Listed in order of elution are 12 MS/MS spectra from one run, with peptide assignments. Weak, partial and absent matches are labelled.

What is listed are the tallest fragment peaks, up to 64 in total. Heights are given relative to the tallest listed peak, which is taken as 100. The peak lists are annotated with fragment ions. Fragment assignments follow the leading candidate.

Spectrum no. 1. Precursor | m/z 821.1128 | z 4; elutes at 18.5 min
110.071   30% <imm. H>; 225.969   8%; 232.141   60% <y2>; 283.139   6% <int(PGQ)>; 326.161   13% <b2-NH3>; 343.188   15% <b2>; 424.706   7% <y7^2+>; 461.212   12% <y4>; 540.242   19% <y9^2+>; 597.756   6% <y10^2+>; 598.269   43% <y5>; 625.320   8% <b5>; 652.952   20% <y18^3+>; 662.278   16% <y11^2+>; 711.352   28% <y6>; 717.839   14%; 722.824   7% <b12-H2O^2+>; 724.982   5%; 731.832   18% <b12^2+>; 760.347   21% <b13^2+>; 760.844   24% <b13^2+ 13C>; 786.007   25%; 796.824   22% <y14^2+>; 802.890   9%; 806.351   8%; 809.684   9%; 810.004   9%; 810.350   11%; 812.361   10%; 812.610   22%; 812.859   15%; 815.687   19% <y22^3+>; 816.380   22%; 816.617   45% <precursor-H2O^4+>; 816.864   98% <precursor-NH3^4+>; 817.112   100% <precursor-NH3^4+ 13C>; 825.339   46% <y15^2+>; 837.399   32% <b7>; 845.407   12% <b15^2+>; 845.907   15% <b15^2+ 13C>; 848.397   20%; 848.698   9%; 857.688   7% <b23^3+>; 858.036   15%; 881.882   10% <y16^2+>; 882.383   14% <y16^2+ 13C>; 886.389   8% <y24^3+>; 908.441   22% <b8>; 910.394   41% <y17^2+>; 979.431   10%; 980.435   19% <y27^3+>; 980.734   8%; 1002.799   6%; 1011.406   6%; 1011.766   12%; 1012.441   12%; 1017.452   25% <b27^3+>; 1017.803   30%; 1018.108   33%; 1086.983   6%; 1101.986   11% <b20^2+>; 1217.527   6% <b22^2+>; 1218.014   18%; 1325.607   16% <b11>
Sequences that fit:
1. WRPGQPDAW[Oxidation]TNHGLGPGDEDC[Carbamidomethyl]AHLHNDGR 0.70
Measured neutral mass: 3280.422 Da

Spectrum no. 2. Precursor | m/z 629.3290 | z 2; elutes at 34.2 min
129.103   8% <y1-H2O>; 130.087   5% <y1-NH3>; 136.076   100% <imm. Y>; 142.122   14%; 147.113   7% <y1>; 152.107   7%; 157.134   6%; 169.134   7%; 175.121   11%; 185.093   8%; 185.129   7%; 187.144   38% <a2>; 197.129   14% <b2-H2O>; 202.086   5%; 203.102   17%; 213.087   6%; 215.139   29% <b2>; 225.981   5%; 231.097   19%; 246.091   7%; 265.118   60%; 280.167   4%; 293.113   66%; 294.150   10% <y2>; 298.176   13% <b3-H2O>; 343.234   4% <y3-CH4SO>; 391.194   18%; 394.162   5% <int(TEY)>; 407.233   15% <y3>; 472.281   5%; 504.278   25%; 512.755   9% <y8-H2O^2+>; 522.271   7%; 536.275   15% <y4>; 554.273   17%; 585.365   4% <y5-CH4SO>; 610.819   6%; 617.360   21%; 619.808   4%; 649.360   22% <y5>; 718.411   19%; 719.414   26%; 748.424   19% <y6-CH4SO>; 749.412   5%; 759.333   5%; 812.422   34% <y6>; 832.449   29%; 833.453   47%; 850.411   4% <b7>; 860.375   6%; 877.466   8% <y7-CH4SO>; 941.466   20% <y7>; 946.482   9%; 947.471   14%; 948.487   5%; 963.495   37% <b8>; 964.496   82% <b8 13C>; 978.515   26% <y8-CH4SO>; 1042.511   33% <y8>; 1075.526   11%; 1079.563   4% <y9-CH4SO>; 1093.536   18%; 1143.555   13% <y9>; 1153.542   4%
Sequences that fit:
1. LTTEYLELM[Oxidation]K at M+1 0.99
Measured neutral mass: 1256.643 Da (M+1 peak) | Residues the ladder does not order: none

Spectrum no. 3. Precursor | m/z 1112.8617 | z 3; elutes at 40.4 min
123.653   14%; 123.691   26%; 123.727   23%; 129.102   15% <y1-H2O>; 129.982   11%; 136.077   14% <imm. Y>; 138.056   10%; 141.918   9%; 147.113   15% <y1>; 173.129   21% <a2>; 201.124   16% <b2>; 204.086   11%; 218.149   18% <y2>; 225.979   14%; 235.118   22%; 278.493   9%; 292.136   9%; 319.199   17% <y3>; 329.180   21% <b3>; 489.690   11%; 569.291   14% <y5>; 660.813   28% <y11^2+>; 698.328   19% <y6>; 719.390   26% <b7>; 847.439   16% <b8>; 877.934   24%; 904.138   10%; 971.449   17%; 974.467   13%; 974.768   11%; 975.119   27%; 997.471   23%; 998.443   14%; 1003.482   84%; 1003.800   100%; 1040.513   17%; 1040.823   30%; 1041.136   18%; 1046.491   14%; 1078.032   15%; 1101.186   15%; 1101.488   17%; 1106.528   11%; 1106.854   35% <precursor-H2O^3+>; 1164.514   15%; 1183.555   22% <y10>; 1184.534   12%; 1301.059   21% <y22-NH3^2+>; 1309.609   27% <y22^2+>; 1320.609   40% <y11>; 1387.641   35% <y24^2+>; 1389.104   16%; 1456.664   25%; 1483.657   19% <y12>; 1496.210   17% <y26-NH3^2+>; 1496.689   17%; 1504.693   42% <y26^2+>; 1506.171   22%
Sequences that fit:
1. SIQPHGVQYSIEQDGTLYHNELEESYTAK 0.90
Measured neutral mass: 3335.563 Da | Residues the ladder does not order: S1-I2, P4-H5, G6-V7, Y9-L17, N20-E23, S25-Y26

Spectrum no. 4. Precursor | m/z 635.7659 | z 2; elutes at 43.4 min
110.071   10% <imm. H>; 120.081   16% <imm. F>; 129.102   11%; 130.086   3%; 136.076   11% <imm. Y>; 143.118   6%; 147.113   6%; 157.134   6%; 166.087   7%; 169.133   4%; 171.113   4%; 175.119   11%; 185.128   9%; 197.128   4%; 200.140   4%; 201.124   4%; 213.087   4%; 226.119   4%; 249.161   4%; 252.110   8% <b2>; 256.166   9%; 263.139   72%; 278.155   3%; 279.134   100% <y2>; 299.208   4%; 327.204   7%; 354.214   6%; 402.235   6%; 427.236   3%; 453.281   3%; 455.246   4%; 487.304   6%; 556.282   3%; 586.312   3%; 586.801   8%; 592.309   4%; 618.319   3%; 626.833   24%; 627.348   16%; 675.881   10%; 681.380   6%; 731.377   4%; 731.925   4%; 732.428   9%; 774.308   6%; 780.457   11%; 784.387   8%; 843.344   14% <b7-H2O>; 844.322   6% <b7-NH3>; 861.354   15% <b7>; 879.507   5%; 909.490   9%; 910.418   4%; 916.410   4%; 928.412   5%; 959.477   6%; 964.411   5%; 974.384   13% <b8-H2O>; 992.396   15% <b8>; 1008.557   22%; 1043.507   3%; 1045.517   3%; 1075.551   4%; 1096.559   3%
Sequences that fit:
1. HNIM[Oxidation]DFSMPY 0.50
Measured neutral mass: 1269.517 Da

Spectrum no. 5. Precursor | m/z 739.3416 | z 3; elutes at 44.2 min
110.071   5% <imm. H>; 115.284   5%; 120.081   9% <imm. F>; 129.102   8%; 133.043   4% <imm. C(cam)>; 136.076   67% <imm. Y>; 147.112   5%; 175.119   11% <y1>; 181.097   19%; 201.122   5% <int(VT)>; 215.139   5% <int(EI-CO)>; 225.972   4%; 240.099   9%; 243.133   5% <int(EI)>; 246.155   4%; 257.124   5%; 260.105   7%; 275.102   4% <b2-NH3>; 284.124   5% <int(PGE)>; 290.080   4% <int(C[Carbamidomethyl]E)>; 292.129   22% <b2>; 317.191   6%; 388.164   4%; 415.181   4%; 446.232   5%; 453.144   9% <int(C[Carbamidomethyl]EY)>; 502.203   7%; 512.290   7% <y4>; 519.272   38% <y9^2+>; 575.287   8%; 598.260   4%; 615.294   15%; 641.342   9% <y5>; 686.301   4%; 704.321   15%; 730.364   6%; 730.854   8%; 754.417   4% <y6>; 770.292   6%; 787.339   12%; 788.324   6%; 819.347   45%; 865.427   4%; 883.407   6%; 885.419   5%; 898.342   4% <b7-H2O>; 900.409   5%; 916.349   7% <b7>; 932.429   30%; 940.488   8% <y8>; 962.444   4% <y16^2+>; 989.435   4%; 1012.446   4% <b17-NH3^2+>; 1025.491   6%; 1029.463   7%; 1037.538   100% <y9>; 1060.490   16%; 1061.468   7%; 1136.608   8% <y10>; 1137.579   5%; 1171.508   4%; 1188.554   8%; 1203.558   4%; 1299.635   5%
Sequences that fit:
1. YQTSFC[Carbamidomethyl]EYVPGEIEHVTR at M+1 0.99
Measured neutral mass: 2215.003 Da (M+1 peak) | Residues the ladder does not order: Y1-Q2, T3-E7, G11-E12, H15-T17

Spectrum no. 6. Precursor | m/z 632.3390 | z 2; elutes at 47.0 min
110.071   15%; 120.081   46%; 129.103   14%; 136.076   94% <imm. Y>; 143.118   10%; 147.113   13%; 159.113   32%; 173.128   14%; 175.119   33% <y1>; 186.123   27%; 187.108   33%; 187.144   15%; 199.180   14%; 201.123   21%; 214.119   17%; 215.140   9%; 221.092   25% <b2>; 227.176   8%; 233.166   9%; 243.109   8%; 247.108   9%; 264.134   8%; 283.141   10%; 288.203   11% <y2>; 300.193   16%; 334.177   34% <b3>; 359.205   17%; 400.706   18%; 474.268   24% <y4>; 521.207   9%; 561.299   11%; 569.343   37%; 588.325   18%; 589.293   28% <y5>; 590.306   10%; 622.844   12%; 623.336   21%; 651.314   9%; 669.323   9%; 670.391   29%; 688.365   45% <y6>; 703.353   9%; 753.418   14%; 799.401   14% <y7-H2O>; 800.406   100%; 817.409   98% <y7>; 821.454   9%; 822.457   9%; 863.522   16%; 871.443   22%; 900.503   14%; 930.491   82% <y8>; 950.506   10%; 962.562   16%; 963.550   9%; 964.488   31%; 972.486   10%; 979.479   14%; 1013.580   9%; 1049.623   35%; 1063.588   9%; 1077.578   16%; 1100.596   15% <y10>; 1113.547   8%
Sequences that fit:
1. YGILEVDGELR 0.90
Measured neutral mass: 1262.663 Da | Residues the ladder does not order: G8-E9

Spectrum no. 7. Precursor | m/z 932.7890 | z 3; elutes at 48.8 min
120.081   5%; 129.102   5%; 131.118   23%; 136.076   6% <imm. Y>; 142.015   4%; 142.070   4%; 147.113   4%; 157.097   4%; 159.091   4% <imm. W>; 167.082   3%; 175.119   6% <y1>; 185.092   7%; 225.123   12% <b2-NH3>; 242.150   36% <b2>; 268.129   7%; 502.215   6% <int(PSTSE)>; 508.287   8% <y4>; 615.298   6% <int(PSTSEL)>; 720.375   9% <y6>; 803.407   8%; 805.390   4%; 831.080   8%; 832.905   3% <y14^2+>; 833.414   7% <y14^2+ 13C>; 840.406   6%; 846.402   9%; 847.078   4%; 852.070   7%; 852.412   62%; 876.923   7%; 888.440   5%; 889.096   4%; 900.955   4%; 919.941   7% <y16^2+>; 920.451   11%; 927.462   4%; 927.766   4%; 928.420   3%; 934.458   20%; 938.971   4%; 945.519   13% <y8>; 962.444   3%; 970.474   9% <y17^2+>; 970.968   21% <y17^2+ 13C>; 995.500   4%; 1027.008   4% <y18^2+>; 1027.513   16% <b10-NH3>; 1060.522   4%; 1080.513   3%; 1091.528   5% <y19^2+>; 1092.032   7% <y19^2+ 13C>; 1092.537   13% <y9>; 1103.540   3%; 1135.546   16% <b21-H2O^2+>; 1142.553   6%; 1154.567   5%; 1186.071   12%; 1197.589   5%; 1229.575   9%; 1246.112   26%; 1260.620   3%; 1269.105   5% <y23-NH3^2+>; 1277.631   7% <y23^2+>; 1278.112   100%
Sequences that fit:
1. IQPSTSELTSSGESWLM[Oxidation]PKPDVYAR at M+1 0.90
Measured neutral mass: 2795.345 Da (M+1 peak) | Residues the ladder does not order: I1-Q2, P3-S6, G12-L16, P18-K19, P20-D21, V22-A24

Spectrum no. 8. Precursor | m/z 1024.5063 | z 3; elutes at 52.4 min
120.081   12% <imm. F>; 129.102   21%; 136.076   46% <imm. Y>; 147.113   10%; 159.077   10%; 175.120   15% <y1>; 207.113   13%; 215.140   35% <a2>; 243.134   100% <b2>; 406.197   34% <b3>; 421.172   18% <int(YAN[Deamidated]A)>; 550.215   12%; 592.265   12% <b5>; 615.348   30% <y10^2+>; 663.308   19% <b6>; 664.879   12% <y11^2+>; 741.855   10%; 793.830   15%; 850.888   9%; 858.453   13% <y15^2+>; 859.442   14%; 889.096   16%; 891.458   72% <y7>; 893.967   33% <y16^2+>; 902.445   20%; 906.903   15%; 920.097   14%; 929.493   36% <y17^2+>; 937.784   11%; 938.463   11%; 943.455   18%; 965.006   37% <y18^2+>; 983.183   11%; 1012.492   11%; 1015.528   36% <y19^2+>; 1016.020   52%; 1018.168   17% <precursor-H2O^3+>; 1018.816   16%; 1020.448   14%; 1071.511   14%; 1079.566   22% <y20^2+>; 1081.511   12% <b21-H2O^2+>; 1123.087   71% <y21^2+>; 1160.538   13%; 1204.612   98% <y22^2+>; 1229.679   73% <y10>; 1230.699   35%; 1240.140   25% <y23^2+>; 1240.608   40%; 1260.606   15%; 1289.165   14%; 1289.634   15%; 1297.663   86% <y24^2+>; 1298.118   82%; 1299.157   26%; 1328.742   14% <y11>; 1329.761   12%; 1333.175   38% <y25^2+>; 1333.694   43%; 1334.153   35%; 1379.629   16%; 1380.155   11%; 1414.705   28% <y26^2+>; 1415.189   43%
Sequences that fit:
1. IEYAN[Deamidated]AYSQTAAAGQSDVPLKPEEFTIR at M+1 0.90
From protein: Myeloid-derived growth factor (mydgf, A0A8D3CDC0) | Measured neutral mass: 3070.497 Da (M+1 peak) | Residues the ladder does not order: I1-E2, G14-D17, P19-K21, P22-I27

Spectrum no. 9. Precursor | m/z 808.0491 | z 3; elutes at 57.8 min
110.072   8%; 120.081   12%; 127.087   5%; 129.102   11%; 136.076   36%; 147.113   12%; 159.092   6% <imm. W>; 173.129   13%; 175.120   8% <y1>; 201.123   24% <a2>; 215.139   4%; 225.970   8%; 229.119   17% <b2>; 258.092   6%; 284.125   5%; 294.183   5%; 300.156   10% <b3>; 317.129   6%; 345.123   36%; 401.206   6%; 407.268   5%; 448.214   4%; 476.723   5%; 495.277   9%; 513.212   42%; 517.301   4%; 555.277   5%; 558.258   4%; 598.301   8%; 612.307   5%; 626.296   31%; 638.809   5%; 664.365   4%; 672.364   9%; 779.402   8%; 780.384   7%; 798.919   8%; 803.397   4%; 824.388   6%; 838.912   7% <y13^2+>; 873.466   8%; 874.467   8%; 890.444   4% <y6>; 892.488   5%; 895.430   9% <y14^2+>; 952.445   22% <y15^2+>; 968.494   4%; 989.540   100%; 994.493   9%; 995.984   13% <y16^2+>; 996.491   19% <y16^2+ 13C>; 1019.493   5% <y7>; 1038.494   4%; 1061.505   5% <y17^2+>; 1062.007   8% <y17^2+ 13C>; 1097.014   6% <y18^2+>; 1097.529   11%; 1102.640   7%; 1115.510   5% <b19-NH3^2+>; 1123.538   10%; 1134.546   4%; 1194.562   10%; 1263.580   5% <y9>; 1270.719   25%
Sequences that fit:
1. DLAMSNLTQAIEDEQKEQW[Oxidation]R at M+1 0.40
Measured neutral mass: 2421.125 Da (M+1 peak)

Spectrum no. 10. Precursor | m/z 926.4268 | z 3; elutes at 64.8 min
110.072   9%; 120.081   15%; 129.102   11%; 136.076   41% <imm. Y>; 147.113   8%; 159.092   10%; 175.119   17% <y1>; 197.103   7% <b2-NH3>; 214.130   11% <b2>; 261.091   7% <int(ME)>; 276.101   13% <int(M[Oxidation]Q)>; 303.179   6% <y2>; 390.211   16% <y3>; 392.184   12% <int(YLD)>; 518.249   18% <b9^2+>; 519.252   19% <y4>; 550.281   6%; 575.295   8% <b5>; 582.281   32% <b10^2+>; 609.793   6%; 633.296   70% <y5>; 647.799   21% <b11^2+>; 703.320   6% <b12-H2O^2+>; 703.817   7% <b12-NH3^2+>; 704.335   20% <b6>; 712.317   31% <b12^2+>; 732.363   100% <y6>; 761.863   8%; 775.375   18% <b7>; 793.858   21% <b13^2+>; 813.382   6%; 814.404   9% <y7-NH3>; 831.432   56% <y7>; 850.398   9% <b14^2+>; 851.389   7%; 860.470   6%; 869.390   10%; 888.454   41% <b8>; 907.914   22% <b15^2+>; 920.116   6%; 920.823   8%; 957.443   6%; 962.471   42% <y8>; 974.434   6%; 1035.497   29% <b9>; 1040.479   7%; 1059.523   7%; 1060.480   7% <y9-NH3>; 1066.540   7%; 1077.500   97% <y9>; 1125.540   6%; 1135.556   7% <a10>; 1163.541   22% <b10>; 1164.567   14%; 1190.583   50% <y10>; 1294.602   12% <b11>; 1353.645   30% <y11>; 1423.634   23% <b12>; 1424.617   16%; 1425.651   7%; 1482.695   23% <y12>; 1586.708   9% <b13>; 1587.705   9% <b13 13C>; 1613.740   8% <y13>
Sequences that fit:
1. GRPTYEALM[Oxidation]QMEYLDMVVNESQR at M+1 0.99
Measured neutral mass: 2776.259 Da (M+1 peak) | Residues the ladder does not order: G1-R2, P3-Y5

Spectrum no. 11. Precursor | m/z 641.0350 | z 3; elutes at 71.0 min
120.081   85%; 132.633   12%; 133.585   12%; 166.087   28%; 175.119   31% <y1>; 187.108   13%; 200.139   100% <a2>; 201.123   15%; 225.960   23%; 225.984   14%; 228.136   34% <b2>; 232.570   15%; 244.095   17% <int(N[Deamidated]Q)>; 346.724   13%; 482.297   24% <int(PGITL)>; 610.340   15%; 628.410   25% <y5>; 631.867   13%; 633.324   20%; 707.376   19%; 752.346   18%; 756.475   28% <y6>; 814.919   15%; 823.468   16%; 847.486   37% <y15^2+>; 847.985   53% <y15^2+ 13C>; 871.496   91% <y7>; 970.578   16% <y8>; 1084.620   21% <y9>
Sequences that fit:
1. NIPGITLQNVN[Deamidated]QLNLLR 0.90
Measured neutral mass: 1920.083 Da | Residues the ladder does not order: N1-I2, P3-Q8, L13-L16

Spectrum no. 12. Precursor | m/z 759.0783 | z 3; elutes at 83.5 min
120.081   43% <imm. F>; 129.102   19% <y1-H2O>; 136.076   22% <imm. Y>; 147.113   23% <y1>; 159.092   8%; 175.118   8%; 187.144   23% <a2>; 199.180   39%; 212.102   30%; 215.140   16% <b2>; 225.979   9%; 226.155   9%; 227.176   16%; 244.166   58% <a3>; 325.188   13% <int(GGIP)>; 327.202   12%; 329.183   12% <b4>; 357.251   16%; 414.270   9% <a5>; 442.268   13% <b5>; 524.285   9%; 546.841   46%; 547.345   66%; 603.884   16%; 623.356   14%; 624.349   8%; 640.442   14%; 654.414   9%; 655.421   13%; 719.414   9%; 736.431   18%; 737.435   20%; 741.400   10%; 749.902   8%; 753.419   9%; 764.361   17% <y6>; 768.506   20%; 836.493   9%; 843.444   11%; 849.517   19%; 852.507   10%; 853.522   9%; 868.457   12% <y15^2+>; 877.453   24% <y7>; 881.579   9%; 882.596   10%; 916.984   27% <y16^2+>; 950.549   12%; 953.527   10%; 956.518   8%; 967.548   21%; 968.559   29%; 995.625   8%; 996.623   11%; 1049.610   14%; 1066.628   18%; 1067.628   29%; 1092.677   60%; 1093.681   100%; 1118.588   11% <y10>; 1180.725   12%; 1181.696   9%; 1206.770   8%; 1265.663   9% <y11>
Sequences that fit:
1. TLGGIPPPIYFGALIDQTC[Carbamidomethyl]LK at M+1 0.90
Measured neutral mass: 2274.213 Da (M+1 peak) | Residues the ladder does not order: T1-L2, P7-Y10, G12-L14, D16-L20

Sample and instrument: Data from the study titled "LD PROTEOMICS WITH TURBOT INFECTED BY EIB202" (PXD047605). The sample material stems from Scophthalmus maximus. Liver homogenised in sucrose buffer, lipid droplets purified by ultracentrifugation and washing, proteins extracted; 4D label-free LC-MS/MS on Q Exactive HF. Sample details: material: liver lipid droplets; time: 48 hours post-injection; treatment: PBS injection (control). Cleaved with trypsin. Setup: Q Exactive HF, HCD.